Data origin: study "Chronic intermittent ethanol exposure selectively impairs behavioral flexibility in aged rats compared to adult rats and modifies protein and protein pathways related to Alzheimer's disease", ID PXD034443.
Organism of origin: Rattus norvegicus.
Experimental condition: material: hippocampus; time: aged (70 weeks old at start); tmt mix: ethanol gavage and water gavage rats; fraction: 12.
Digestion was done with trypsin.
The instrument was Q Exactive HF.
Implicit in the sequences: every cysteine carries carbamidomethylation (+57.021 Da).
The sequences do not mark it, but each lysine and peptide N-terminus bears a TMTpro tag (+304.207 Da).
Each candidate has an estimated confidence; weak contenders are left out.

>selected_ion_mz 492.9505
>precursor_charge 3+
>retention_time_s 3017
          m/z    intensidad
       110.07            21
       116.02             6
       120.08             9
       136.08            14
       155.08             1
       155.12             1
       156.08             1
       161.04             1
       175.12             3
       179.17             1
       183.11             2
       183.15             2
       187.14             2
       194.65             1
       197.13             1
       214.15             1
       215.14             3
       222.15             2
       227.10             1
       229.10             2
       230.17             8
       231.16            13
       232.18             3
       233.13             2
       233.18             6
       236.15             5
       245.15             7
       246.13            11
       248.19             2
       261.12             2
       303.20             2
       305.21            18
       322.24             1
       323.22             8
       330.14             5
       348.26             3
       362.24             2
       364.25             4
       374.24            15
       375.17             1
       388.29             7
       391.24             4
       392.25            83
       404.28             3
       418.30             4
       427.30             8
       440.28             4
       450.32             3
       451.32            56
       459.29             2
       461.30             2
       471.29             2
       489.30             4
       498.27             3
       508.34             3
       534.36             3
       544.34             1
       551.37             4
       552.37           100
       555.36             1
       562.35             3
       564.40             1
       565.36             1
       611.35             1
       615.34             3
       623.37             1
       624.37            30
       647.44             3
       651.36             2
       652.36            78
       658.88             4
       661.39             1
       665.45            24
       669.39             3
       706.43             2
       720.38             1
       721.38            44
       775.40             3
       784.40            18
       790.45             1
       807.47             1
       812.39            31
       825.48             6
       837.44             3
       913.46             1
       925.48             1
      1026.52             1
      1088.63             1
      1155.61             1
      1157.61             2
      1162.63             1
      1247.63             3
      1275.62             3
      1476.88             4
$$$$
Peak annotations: [(451.32, "y(1) +K"), (552.37, "y(2) +T"), (665.45, "y(3) +I"), (825.48, "y(4) +C"), (392.25, "b(1) +S"), (489.30, "b(2) +P"), (652.36, "b(3) +Y"), (812.39, "b(4) +C"), (925.48, "b(5) +I"), (1026.52, "b(6) +T"), (534.36, "y(2)-H2O"), (647.44, "y(3)-H2O"), (807.47, "y(4)-H2O"), (471.29, "b(2)-H2O"), (364.25, "a(1)"), (461.30, "a(2)"), (624.37, "a(3)"), (784.40, "a(4)"), (187.14, "int. IT-CO"), (197.13, "int. IT-H2O"), (215.14, "int. IT"), (233.13, "int. PY-CO"), (261.12, "int. PY"), (375.17, "int. CIT"), (136.08, "Imm-Y"), (305.21, "cleaved tag")]
Proposed peptide: SPYCITK 99%
Molecular formula: C54[13C]14H111N11[15N]4O18S | Calculated mass: 1475.8303 Da | Precursor mass error: -0.4 ppm | Matched intensity: 63% | Cleavages seen: 6 of 6 | Protein: D-beta-hydroxybutyrate dehydrogenase, mitochondrial (Bdh1, P29147) | Position in protein: 206-212 | Stretches of unproven order: none